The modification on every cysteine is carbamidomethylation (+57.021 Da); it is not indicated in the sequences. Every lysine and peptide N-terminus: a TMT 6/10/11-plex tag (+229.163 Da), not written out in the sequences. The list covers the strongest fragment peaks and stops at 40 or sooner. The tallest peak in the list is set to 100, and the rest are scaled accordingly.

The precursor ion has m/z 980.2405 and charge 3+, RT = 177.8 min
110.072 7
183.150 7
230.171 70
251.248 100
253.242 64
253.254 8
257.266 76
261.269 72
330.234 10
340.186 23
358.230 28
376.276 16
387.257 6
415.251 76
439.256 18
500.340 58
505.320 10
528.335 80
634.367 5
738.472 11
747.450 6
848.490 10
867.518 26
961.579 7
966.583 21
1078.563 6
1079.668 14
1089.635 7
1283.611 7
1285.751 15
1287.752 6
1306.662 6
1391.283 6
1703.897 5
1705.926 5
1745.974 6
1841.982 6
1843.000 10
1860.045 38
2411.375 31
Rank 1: QGIPIEVIPSAYRPVQLTLEEK 99%
Mods: only the fixed ones | Calculated monoisotopic mass: 2937.6945 Da | Mass error: +1.8 ppm | Share of listed intensity explained: 60% | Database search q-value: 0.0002 | From protein: Ribose-5-phosphate isomerase (MGAL_10B033314, A0A8B6FAZ7) | Residues: 165-186 | Organism: Mytilus galloprovincialis | Observed mass: 2937.700 Da
Peak identities:
230.171 cleaved tag
330.234 a1+
340.186 int(PIE)
358.230 b1+
376.276 y1+
387.257 a2+
415.251 b2+
439.256 int(PIEV)
500.340 a3+
505.320 y2+
528.335 b3+
634.367 y3+
738.472 b5+
747.450 y4+
848.490 y5+
867.518 b6+
961.579 y6+
966.583 b7+
1079.668 b8+
1089.635 y7+
1285.751 y9+
1745.974 y13-NH3+
1860.045 y14+
2411.375 y19+

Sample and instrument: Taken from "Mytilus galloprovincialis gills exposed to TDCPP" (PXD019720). The sample was sourced from Mytilus galloprovincialis. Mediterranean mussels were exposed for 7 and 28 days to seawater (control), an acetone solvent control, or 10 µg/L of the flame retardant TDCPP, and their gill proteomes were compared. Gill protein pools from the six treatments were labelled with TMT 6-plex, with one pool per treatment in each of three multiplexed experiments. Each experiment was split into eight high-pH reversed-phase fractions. Sample details: run type: fraction series; material: gills; mixed conditions: control, solvent control (acetone) and TDCPP 10 µg/L at 7 and 28 days; extract: high pH reversed-phase peptide fraction; fraction: fraction 6. The sample was digested using trypsin. The instrument used was LTQ Orbitrap Elite.